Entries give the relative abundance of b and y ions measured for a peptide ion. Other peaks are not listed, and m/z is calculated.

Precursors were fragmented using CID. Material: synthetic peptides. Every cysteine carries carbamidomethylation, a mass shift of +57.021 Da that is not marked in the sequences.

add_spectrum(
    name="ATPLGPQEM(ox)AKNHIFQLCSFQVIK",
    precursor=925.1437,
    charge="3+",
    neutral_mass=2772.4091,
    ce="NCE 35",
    peaks=[(260.197,1,"y2"),(359.265,3,"y3"),(361.216,2,"y6++"),(383.229,2,"b4"),(440.250,4,"b5"),(441.231,3,"y7++"),(487.324,3,"y4"),(497.773,1,"y8++"),(537.303,2,"b6"),(570.790,2,"b11++"),(634.392,5,"y5"),(635.337,7,"y10++"),(665.362,5,"b7"),(696.340,13,"b13++"),(721.424,17,"y6"),(752.882,40,"b14++"),(760.408,15,"y12++"),(794.404,15,"b8"),(817.430,13,"y13++"),(826.417,16,"b15++"),(881.455,42,"y7"),(881.477,42,"y14++"),(890.446,20,"b16++"),(916.996,13,"y15++"),(941.440,5,"b9"),(946.988,10,"b17++"),(990.513,12,"y16++"),(994.539,23,"y8"),(1012.477,5,"b10"),(1027.003,7,"b18++"),(1055.035,7,"y17++"),(1070.519,3,"b19++"),(1122.598,27,"y9"),(1140.572,4,"b11"),(1144.054,5,"b20++"),(1167.590,82,"y19++"),(1196.101,100,"y20++"),(1208.083,11,"b21++"),(1252.643,18,"y21++"),(1254.615,5,"b12"),(1257.617,21,"b22++"),(1269.666,66,"y10"),(1301.169,69,"y22++"),(1314.159,18,"b23++"),(1351.693,2,"y23++"),(1382.750,11,"y11"),(1391.674,2,"b13"),(1504.758,1,"b14"),(1519.809,2,"y12"),(1633.852,1,"y13"),(1651.826,1,"b15"),(1779.885,1,"b16"),(1892.969,1,"b17")]
)

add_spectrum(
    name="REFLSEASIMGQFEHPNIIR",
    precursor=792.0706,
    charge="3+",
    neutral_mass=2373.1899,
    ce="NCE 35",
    peaks=[(258.169,2,"y4++"),(286.151,3,"b2"),(288.203,7,"y2"),(306.695,2,"y5++"),(317.171,2,"b5++"),(375.224,7,"y6++"),(381.693,3,"b6++"),(401.287,4,"y3"),(417.211,5,"b7++"),(433.219,3,"b3"),(439.746,4,"y7++"),(460.727,4,"b8++"),(513.280,9,"y8++"),(515.330,9,"y4"),(517.269,5,"b9++"),(546.303,7,"b4"),(577.309,5,"y9++"),(582.790,4,"b10++"),(605.820,13,"y10++"),(611.300,6,"b11++"),(612.383,100,"y5"),(633.336,7,"b5"),(671.340,18,"y11++"),(675.330,8,"b12++"),(727.882,15,"y12++"),(748.864,14,"b13++"),(749.442,57,"y6"),(762.378,18,"b6"),(771.398,10,"y13++"),(806.917,6,"y14++"),(813.385,3,"b14++"),(833.415,13,"b7"),(871.438,5,"y15++"),(878.484,28,"y7"),(881.914,55,"b15++"),(920.447,25,"b8"),(930.441,5,"b16++"),(971.496,4,"y17++"),(987.462,10,"b17++"),(1025.553,25,"y8"),(1033.531,37,"b9"),(1044.004,11,"b18++"),(1045.030,16,"y18++"),(1100.546,23,"b19++"),(1109.552,6,"y19++"),(1153.611,12,"y9"),(1164.572,20,"b10"),(1210.633,21,"y10"),(1221.593,8,"b11"),(1341.673,10,"y11"),(1349.652,11,"b12"),(1454.757,2,"y12"),(1496.720,2,"b13"),(1625.763,12,"b14")]
)

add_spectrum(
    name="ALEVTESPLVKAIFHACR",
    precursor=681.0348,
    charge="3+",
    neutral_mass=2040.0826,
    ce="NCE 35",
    peaks=[(272.126,1,"y4++"),(314.171,12,"b3"),(335.150,1,"y2"),(345.661,2,"y5++"),(402.203,1,"y6++"),(406.187,3,"y3"),(413.239,6,"b4"),(437.721,1,"y7++"),(501.769,4,"y8++"),(514.287,4,"b5"),(543.246,7,"y4"),(551.303,2,"y9++"),(584.335,2,"b11++"),(607.845,6,"y10++"),(619.853,43,"b12++"),(643.330,5,"b6"),(656.371,16,"y11++"),(690.314,9,"y5"),(699.887,31,"y12++"),(730.362,2,"b7"),(749.929,1,"b14++"),(764.409,35,"y13++"),(803.398,2,"y6"),(814.932,100,"y14++"),(818.459,3,"b15++"),(827.415,1,"b8"),(853.977,1,"b16++"),(864.467,67,"y15++"),(874.435,3,"y7"),(928.988,70,"y16++"),(933.993,1,"b17++"),(940.499,1,"b9"),(1002.530,2,"y8"),(1039.567,1,"b10"),(1101.599,1,"y9"),(1167.662,1,"b11"),(1214.683,1,"y10"),(1238.699,1,"b12"),(1351.783,1,"b13"),(1498.852,1,"b14")]
)

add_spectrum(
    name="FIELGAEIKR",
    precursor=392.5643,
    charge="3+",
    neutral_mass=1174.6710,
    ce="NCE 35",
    peaks=[(175.119,1,"y1"),(208.653,1,"y3++"),(261.160,12,"b2"),(273.174,1,"y4++"),(303.214,1,"y2"),(308.692,1,"y5++"),(337.203,6,"y6++"),(416.298,1,"y3"),(458.267,100,"y8++"),(501.287,1,"b9++"),(503.286,1,"b4"),(514.809,10,"y9++"),(545.341,1,"y4"),(560.308,1,"b5"),(616.378,1,"y5"),(631.345,1,"b6"),(673.399,1,"y6"),(760.388,1,"b7"),(786.483,1,"y7"),(873.472,1,"b8")]
)

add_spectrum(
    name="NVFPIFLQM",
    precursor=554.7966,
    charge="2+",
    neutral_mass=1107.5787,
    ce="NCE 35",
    peaks=[(150.058,1,"y1"),(214.119,1,"b2"),(278.117,28,"y2"),(361.187,1,"b3"),(391.201,1,"y3"),(458.240,3,"b4"),(538.269,78,"y4"),(571.324,1,"b5"),(651.353,100,"y5"),(718.392,14,"b6"),(748.406,1,"y6"),(831.476,13,"b7"),(895.475,1,"y7"),(959.535,7,"b8")]
)

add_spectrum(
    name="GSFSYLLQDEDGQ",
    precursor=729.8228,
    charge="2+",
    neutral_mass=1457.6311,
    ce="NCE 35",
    peaks=[(204.098,1,"y2"),(292.129,2,"b3"),(319.125,7,"y3"),(379.161,5,"b4"),(448.167,7,"y4"),(542.225,29,"b5"),(563.194,73,"y5"),(655.309,85,"b6"),(691.253,86,"y6"),(768.393,49,"b7"),(804.337,100,"y7"),(896.451,61,"b8"),(917.421,45,"y8"),(1011.478,13,"b9"),(1080.484,13,"y9"),(1140.521,8,"b10"),(1167.516,10,"y10"),(1255.548,2,"b11"),(1312.569,41,"b12"),(1314.585,4,"y11"),(1401.617,1,"y12")]
)

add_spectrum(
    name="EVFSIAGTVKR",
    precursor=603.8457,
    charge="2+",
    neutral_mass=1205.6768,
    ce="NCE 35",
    peaks=[(175.119,2,"y1"),(229.118,8,"b2"),(303.214,4,"y2"),(316.198,3,"y6++"),(372.740,4,"y7++"),(376.187,4,"b3"),(402.282,5,"y3"),(416.256,10,"y8++"),(463.219,5,"b4"),(489.790,77,"y9++"),(503.330,8,"y4"),(516.790,1,"b10++"),(539.324,11,"y10++"),(560.352,60,"y5"),(576.303,3,"b5"),(631.389,100,"y6"),(647.340,2,"b6"),(704.361,1,"b7"),(744.473,21,"y7"),(805.409,1,"b8"),(831.505,30,"y8"),(904.477,1,"b9"),(978.573,21,"y9"),(1032.572,1,"b10"),(1077.641,1,"y10")]
)